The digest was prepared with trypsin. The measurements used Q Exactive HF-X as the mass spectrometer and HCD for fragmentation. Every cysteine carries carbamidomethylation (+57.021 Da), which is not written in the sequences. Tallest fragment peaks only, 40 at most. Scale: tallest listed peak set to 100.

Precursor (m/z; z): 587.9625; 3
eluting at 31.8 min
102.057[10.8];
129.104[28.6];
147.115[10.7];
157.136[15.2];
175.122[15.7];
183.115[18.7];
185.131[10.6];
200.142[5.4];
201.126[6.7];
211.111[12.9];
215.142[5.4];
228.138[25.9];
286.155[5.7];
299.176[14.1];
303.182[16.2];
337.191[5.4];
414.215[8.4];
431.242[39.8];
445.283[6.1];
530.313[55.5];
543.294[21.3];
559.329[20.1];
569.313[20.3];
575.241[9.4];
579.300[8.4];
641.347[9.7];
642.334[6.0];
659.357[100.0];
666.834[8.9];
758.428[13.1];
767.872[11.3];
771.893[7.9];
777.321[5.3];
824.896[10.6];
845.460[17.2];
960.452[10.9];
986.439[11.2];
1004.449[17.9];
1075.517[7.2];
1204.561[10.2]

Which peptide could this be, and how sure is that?
LNAMKEDDSVEVQQR
Assignment confidence: confident
Alternatives: -

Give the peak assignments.
102.057 is imm E, 175.122 is y1, 200.142 is a2, 211.111 is b2-NH3, 228.138 is b2, 286.155 is y2-NH3, 299.176 is b3, 303.182 is y2, 414.215 is y3-NH3, 431.242 is y3, 530.313 is y4, 641.347 is y5-H2O, 642.334 is y5-NH3, 659.357 is y5, 666.834 is y11++, 758.428 is y6, 767.872 is y13++, 824.896 is y14++, 845.460 is y7, 986.439 is b9-H2O, 1004.449 is b9, 1075.517 is y9, 1204.561 is y10

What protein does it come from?
DUF1797 domain-containing protein (ykuJ, A0A1D2KYE3, Brochothrix thermosphacta), residues 11 to 25.

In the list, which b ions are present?
b2, b3 and b9.

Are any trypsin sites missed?
1 skipped, after K5.